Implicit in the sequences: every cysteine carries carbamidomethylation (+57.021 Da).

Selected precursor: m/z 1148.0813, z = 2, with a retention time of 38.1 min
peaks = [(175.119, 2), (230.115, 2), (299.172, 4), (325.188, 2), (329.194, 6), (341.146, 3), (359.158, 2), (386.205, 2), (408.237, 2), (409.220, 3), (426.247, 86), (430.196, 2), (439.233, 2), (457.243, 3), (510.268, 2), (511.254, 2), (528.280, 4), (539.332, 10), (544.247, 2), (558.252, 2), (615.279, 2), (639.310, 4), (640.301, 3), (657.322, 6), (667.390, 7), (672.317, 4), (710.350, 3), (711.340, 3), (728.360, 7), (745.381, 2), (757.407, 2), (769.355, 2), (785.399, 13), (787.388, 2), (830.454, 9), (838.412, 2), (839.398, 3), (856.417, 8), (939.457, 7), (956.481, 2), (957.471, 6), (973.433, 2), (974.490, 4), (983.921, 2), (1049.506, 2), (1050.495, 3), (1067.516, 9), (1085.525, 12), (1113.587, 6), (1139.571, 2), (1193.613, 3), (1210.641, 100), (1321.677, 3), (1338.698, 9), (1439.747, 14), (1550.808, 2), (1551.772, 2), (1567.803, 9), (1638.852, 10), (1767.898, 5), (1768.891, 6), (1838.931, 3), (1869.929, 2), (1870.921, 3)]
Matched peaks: 175.119 y_1 +R, 329.194 y_3 +PG, 426.247 y_4 +P, 539.332 y_5 +L, 667.390 y_6 +Q, 830.454 y_7 +Y, 1113.587 y_9 +PW, 1210.641 y_10 +P, 1338.698 y_11 +Q, 1439.747 y_12 +T, 1567.803 y_13 +Q, 1638.852 y_14 +A, 1767.898 y_15 +E, 1838.931 y_16 +A, 299.172 b_3 +LGQ, 386.205 b_4 +S, 457.243 b_5 +A, 528.280 b_6 +A, 657.322 b_7 +E, 728.360 b_8 +A, 856.417 b_9 +Q, 957.471 b_10 +T, 1085.525 b_11 +Q, 1869.929 b_17, 408.237 y_4-18, 409.220 y_4-17, 1193.613 y_10-17, 1321.677 y_11-17, 439.233 b_5-18, 510.268 b_6-18, 511.254 b_6-17, 639.310 b_7-18, 640.301 b_7-17, 710.350 b_8-18, 711.340 b_8-17, 838.412 b_9-18, 839.398 b_9-17, 939.457 b_10-18, 1067.516 b_11-18, 1139.571 p-17^2+, 230.115 internal QT, 359.158 internal SAAE, 430.196 internal EAQT, 672.317 internal PPWYQ, 785.399 internal PPWYQL, 1768.891 y_15 isotope, 1870.921 b_17 isotope
Sequence: LGQSAAEAQTQPPWYQLPPGR
Conf.: 99%
Mods: none; Chemical formula: C103H155N29O31; Mass error: +1.6 ppm; Protein: Leukocyte receptor cluster member 1 (LENG1, Q96BZ8); Observed mass: 2294.148 Da; Order taken from the database: L1-Q3, P13-W14, P19-G20

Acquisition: Organism of origin: Homo sapiens. For these spectra the fragmentation method was HCD.